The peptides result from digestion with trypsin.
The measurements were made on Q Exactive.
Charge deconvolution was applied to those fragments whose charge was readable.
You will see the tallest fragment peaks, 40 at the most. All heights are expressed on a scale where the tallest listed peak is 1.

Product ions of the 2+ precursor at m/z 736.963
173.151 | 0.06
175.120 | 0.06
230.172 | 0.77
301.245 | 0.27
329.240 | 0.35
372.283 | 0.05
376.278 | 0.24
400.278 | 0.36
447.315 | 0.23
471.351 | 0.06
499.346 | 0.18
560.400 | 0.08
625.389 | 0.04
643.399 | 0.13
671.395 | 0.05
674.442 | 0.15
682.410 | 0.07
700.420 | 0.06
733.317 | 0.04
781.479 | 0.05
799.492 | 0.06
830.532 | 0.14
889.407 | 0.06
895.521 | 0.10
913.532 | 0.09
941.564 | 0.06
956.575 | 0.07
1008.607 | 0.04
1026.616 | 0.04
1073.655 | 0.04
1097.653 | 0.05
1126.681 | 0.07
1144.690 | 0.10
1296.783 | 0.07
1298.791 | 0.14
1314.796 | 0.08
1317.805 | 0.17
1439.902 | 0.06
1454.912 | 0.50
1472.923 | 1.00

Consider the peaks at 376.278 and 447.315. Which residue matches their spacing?
It works out to 71.037, which fits alanine (A) (residue mass 71.037).

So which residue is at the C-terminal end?
Lysine, i.e. K.

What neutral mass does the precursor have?
Neutral mass: 1471.911 Da; formula: (m/z − 1.00728) × 2.

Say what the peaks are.
tag ion 230.172 | a1 301.245 | b1 329.240 | a2 372.283 | y1 376.278 | b2 400.278 | y2 447.315 | a3 471.351 | b3 499.346 | y3 560.400 | b6-H2O 895.521 | b6 913.532 | y6-H2O 956.575 | b7-H2O 1008.607 | b7 1026.616 | y7 1073.655 | b8 1097.653 | y8-H2O 1126.681 | y8 1144.690 | prec 1472.923

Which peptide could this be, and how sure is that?
(tmt)-VAVREELAK(tmt)
ID confidence: 99%
Lower-ranked matches: none

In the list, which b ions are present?
b1, b2, b3, b6, b7 and b8.

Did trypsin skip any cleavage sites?
The count is 1, after R4.

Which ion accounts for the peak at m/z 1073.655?
m/z 1073.655 is identified as y7, representing the last 7 residues (VREELAK), charge 1+.

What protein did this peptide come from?
UvrABC system protein A (uvrA1, Q0KEM1), residues 399 to 407.